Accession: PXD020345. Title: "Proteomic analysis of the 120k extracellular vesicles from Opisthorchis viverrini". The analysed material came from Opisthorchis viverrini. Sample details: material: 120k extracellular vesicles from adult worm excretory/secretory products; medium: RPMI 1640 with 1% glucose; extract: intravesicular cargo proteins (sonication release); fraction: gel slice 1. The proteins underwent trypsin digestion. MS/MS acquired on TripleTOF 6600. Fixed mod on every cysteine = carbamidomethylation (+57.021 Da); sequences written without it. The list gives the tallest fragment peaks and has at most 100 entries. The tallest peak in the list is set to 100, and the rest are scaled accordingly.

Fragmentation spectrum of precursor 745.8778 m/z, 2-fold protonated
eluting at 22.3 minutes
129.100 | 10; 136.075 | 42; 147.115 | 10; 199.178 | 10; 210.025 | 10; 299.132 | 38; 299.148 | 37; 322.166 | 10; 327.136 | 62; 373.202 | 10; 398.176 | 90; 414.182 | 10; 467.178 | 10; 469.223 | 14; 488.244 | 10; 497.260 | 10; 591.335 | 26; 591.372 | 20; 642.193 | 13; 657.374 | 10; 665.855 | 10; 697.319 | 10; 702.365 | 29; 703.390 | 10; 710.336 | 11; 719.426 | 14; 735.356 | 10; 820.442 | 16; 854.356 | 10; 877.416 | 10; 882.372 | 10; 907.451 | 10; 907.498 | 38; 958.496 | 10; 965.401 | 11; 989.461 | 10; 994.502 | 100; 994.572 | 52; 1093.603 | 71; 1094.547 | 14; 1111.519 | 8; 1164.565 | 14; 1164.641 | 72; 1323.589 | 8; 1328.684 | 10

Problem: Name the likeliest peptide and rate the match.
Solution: YYAVSSTQPAYLK
Reliability: high, 99%

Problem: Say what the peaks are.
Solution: y1 (147.115), y6 (719.426), y8 (907.498), y10 (1093.603), y11 (1164.641), b2 (327.136), b3 (398.176), y1-18 (129.100), a2 (299.148), imm. Y (136.075)

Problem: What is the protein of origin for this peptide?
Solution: P-type phospholipid transporter (T265_08362, A0A074Z9E9), residues 271 to 283; it is shared, with other genes numbering 1.

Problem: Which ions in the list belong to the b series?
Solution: b2 and b3.

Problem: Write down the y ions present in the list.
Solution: y1, y6, y8, y10 and y11.

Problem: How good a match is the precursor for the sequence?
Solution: With a calculated m/z of 745.8799, the error comes to -2.8 ppm.